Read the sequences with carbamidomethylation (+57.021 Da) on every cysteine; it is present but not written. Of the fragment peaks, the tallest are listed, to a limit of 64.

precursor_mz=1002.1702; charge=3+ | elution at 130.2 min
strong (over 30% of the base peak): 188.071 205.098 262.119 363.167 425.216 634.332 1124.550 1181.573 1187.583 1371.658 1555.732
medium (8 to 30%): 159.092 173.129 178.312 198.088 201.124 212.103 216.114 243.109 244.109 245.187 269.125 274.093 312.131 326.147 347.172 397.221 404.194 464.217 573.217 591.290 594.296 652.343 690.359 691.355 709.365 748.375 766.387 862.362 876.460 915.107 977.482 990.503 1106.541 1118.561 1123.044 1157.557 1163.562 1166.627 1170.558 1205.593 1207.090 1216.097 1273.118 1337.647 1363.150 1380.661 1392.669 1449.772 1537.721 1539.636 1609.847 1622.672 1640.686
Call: GGPGGVGGLGGPGGFGPGGYPGGIHEVSVNQSLL
Posterior probability: 90%
Calculated mass: 3003.4839 Da
Matched intensity: 61%
Backbone bonds with an ion: 16 of 33
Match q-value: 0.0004
From protein: Keratin, type II cytoskeletal 2 epidermal (KRT2, P35908)
Neutral mass: 3003.489 Da
Stretches of unproven order: G1-P3, G7-L9, P12-G14, P17-G19, P21-V27, S28-V29, Q31-S32
Explained peaks: 173.129 is SL-CO internal | 201.124 is SL internal | 205.098 is GF internal | 212.103 is b3 | 243.109 is NQ internal | 245.187 is y2 | 262.119 is GGF internal | 269.125 is b4 | 326.147 is b5 | 397.221 is a6 | 425.216 is b6 | 591.290 is PGGIHE internal | 634.332 is b9-H2O | 652.343 is b9 | 691.355 is b10-H2O | 709.365 is b10 | 748.375 is b11-H2O | 766.387 is b11 | 977.482 is b14 | 1106.541 is b15-H2O | 1123.044 is b27 2+ | 1124.550 is b15 | 1157.557 is b28-H2O 2+ | 1163.562 is b16-H2O | 1181.573 is b16 | 1207.090 is b29-H2O 2+ | 1216.097 is b29 2+ | 1273.118 is b30 2+ | 1371.658 is b32-H2O 2+ | 1380.661 is b32 2+ | 1392.669 is b19 | 1449.772 is y14 | 1537.721 is b20-H2O | 1555.732 is b20

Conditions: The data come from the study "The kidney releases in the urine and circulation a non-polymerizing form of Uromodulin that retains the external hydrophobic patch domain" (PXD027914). Organism(s): Homo sapiens. Sample conditions: method: Orbitrap Fusion Lumos, chymotrypsin digest, EThcD. Cleavage enzyme: chymotrypsin. Fragment ions were generated by HCD.